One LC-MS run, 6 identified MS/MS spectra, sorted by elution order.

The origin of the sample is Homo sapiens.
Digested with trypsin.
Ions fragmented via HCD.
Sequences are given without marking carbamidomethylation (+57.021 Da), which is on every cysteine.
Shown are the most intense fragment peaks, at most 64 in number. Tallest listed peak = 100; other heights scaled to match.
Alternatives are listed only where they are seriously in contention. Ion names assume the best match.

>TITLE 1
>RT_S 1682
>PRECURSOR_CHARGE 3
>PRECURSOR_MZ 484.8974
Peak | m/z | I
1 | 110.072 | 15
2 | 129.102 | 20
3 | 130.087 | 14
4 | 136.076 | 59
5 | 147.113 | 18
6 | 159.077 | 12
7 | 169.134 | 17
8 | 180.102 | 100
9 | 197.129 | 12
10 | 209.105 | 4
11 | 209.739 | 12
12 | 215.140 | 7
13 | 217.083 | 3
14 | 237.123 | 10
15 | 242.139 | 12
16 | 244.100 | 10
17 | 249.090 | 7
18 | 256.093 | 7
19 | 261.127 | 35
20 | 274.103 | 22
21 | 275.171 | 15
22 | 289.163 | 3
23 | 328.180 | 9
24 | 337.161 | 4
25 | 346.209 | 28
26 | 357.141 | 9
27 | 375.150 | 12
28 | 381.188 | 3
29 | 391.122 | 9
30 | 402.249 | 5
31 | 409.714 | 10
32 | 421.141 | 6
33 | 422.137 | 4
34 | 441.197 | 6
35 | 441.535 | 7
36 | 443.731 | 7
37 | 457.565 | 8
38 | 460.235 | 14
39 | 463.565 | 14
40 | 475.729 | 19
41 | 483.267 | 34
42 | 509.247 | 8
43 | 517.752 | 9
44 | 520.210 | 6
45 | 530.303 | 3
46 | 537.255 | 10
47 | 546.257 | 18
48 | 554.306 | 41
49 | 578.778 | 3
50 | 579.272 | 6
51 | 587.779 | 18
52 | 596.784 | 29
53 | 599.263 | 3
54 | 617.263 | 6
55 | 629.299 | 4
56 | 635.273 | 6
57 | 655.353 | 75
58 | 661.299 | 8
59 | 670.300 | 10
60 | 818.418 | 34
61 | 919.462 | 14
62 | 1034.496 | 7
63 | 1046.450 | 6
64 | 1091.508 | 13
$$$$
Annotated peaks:
147.113: y1
275.171: y3
346.209: y4
483.267: y5
242.139: y5^2+
554.306: y6
655.353: y7
328.180: y7^2+
818.418: y8
409.714: y8^2+
919.462: y9
460.235: y9^2+
1034.496: y10
517.752: y10^2+
1091.508: y11
546.257: y11^2+
596.784: y12^2+
670.300: y13^2+
261.127: b2
635.273: b6
129.102: y1-H2O
130.087: y1-NH3
537.255: y11-H2O^2+
587.779: y12-H2O^2+
661.299: y13-H2O^2+
197.129: b2-CH4SO
617.263: b6-H2O
463.565: parent-CH4SO^3+
159.077: TG internal
209.105: AH internal
217.083: DT internal
249.090: M[Oxidation]T internal
256.093: TGD-H2O internal
274.103: TGD internal
337.161: AHAG internal
375.150: TGDT internal
381.188: TAHA internal
421.141: M[Oxidation]TGD internal
110.072: immonium H
136.076: immonium Y
First choice: LM[Oxidation]TGDTYTAHAGAK (99%)
Mods: oxidation on M2
Elemental formula: C61H97N17O22S
Intensity explained: 71%

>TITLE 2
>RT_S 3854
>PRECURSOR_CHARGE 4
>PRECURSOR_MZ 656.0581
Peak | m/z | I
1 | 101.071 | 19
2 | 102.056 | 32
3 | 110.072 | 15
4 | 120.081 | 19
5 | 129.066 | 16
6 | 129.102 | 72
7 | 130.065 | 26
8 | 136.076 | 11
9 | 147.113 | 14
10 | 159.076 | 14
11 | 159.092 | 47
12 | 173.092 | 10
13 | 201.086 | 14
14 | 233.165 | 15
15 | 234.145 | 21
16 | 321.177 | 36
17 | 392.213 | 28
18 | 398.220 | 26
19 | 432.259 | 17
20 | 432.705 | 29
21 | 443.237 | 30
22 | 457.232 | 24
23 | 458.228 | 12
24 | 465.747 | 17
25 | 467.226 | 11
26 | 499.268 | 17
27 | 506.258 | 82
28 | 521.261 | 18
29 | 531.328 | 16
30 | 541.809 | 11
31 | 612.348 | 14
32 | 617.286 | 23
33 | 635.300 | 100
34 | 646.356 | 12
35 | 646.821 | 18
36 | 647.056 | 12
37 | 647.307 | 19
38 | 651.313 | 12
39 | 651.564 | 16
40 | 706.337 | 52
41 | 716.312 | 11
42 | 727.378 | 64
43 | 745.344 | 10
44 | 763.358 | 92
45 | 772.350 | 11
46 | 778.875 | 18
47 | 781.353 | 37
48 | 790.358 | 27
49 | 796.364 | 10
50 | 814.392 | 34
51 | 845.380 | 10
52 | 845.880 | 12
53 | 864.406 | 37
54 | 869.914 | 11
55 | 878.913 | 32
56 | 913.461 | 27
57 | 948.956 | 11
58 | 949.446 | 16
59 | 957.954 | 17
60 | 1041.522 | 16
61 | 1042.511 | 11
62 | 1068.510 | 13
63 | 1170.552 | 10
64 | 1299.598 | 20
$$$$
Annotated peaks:
147.113: y1
234.145: y2
321.177: y3
392.213: y4
506.258: y5
635.300: y6
706.337: y7
763.358: y8
864.406: y9
432.705: y9^2+
790.358: y15^2+
398.220: b3
499.268: b4
612.348: b5
727.378: b6
913.461: b7
457.232: b7^2+
1041.522: b8
521.261: b8^2+
1170.552: b9
1299.598: b10
778.875: b12^2+
814.392: b13^2+
878.913: b14^2+
957.954: b16^2+
796.364: b21^3+
129.102: y1-H2O
617.286: y6-H2O
745.344: y8-H2O
781.353: y15-H2O^2+
845.380: y16-H2O^2+
845.880: y16-NH3^2+
869.914: b14-H2O^2+
233.165: a2
651.313: parent-H2O^4+
129.066: GA internal
159.076: TG internal
173.092: EA-CO internal
201.086: EA internal
458.228: EKEA internal
467.226: HTLD internal
101.071: immonium Q
102.056: immonium E
110.072: immonium H
120.081: immonium F
159.092: immonium W
651.564: parent-H2O^4+ isotope
First choice: FLHTLDWQEEKEAETGAENASSK selected as M+1 (90%)
Mods: none
Elemental formula: C113H170N30O42
Intensity explained: 83%
From protein: Cyclin-G-associated kinase (GAK, O14976)

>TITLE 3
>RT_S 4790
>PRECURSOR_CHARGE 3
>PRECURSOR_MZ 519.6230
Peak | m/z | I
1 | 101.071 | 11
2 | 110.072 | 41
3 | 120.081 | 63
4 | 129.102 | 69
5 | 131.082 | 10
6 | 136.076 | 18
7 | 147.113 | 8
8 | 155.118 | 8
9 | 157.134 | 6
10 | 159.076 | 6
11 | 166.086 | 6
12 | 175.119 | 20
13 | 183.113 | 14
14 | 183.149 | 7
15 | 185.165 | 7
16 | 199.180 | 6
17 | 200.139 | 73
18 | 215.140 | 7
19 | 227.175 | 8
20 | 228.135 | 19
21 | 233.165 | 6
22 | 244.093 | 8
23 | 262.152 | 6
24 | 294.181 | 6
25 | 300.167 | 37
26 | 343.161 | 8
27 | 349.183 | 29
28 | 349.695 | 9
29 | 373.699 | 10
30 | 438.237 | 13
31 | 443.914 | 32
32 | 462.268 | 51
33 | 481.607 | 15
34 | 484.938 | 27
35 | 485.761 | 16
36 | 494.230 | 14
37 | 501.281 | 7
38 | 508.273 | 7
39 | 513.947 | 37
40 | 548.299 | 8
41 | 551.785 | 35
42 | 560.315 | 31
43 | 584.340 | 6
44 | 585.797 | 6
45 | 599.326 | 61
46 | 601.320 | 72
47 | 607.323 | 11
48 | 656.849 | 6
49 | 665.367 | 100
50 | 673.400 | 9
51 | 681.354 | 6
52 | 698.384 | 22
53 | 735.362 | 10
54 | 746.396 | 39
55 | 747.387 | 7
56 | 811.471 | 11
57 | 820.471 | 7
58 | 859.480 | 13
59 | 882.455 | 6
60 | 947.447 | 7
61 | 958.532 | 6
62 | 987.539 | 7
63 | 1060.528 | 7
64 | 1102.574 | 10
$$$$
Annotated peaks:
175.119: y1
262.152: y2
349.183: y3
462.268: y4
599.326: y5
300.167: y5^2+
746.396: y6
373.699: y6^2+
859.480: y7
987.539: y8
1102.574: y9
551.785: y9^2+
601.320: y10^2+
665.367: y11^2+
443.914: y11^3+
481.607: y12^3+
228.135: b2
698.384: b6
349.695: b6^2+
811.471: b7
958.532: b8
548.299: b9^2+
485.761: y8-NH3^2+
656.849: y11-NH3^2+
681.354: b6-NH3
200.139: a2
513.947: parent-NH3^3+
244.093: DQ internal
343.161: VDQ internal
101.071: immonium Q
110.072: immonium H
120.081: immonium F
First choice: NLKVDQLFHLSSR (99%)
Mods: none
Elemental formula: C69H113N21O20
Intensity explained: 71%
From protein: Non-receptor tyrosine-protein kinase TNK1 (TNK1, Q13470)

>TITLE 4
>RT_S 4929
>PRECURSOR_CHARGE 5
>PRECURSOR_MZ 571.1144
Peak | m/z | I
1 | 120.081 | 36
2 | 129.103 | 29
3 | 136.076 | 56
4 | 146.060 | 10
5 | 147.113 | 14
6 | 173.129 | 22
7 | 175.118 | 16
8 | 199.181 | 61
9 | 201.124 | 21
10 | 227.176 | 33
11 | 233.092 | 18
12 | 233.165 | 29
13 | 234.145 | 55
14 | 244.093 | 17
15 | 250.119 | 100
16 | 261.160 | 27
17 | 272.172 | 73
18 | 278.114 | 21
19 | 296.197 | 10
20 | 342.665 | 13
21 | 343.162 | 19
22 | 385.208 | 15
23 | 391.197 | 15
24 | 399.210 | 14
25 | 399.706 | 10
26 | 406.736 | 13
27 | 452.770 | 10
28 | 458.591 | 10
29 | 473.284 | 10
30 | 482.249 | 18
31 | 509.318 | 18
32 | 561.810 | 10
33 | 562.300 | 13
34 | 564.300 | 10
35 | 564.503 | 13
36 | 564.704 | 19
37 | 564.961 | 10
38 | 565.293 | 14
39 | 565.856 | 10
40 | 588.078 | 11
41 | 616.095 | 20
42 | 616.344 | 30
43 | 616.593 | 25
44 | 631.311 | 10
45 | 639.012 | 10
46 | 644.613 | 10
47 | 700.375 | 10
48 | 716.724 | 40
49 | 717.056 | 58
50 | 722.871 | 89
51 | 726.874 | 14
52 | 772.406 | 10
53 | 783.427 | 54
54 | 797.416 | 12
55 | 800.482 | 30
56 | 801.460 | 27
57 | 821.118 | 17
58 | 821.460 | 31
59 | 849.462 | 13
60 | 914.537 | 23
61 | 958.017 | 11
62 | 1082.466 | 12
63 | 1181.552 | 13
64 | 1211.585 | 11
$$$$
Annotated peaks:
147.113: y1
234.145: y2
631.311: y6
722.871: y12^2+
482.249: y12^3+
772.406: y13^2+
716.724: y18^3+
783.427: y20^3+
821.118: y21^3+
278.114: b2
391.197: b3
801.460: b7
129.103: y1-H2O
250.119: a2
120.081: immonium F
136.076: immonium Y
717.056: y18^3+ isotope
821.460: y21^3+ isotope
First choice: NYLLSLPHKNKVPWNRLFPNADSK (90%)
Mods: none
Elemental formula: C132H203N37O34
Intensity explained: 45%
From protein: Mitogen-activated protein kinase 1 (MAPK1, P28482)

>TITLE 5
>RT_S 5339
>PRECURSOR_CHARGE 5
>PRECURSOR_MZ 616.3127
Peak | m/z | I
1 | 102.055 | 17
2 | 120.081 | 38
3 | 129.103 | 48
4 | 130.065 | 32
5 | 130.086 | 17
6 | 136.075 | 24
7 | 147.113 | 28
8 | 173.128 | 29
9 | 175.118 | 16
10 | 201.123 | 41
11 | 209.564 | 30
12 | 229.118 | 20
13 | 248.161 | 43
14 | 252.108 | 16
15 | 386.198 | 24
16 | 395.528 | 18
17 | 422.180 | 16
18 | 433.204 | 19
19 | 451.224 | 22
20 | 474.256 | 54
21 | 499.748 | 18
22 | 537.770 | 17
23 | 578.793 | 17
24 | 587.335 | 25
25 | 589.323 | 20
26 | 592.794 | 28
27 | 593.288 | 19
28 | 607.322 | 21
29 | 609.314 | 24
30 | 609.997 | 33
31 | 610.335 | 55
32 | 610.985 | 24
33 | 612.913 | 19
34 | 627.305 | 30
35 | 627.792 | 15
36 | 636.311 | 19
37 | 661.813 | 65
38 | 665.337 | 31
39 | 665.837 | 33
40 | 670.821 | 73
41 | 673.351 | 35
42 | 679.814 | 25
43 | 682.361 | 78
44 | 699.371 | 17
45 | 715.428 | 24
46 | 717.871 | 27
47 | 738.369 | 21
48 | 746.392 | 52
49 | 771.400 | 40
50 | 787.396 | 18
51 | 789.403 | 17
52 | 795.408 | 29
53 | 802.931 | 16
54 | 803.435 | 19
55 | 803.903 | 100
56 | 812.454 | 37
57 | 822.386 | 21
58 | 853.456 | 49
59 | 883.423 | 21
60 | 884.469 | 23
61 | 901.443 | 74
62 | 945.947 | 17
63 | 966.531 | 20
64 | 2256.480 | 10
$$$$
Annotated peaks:
147.113: y1
248.161: y2
474.256: y4
587.335: y5
715.428: y6
589.323: y10^2+
682.361: y12^2+
717.871: y13^2+
746.392: y14^2+
803.903: y15^2+
252.108: b2
738.369: b6
901.443: b7
451.224: b7^2+
499.748: b8^2+
592.794: b9^2+
395.528: b9^3+
636.311: b10^2+
679.814: b11^2+
822.386: b14^2+
129.103: y1-H2O
130.086: y1-NH3
229.118: y4-NH3^2+
609.314: y11-NH3^2+
673.351: y12-H2O^2+
883.423: b7-H2O
627.305: b10-H2O^2+
627.792: b10-NH3^2+
670.821: b11-H2O^2+
612.913: parent-NH3^5+
173.128: SL-CO internal
201.123: SL internal
102.055: immonium E
120.081: immonium F
136.075: immonium Y
First choice: NHHVHLYPWSSLDGAEGSFDIKLPETK (90%)
Mods: none
Elemental formula: C140H205N37O42
Intensity explained: 60%
From protein: Serine/threonine-protein kinase MRCK beta (CDC42BPB, Q9Y5S2)

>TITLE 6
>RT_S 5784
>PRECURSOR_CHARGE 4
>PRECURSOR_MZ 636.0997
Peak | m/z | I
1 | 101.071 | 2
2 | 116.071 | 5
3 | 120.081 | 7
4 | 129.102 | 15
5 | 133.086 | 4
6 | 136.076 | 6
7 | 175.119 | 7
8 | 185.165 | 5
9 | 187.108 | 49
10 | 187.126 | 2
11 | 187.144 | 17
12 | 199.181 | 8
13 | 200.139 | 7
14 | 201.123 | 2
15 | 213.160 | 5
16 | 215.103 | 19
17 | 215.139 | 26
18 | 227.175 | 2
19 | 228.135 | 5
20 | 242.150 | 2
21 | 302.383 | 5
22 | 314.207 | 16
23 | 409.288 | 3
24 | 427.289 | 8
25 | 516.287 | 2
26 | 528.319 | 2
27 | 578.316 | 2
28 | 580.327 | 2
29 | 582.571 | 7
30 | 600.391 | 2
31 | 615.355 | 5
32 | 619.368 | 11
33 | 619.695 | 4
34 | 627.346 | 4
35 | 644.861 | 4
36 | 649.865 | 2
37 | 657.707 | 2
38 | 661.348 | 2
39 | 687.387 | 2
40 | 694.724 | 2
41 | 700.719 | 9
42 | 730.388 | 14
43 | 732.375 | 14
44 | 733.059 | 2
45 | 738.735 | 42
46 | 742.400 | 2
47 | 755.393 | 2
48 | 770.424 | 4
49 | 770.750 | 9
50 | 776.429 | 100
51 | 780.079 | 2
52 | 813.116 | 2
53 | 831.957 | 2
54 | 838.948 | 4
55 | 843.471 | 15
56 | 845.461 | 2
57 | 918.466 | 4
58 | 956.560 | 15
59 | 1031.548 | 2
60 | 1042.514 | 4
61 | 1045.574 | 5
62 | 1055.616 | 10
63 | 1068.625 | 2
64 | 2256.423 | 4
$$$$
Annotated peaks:
175.119: y1
918.466: y7
1031.548: y8
580.327: y9^2+
687.387: y11^2+
619.368: y15^3+
657.707: y16^3+
700.719: y17^3+
738.735: y18^3+
776.429: y19^3+
582.571: y19^4+
215.103: b2
187.108: a2
185.165: VL-CO internal
187.144: LT-CO internal
200.139: LN-CO internal
213.160: VL internal
215.139: LT internal
228.135: LN internal
101.071: immonium Q
First choice: DVLNEDVRNLTLKIEQETQKR (90%)
Mods: none
Elemental formula: C107H185N33O38
Intensity explained: 59%
From protein: Rho-associated protein kinase 2 (ROCK2, O75116)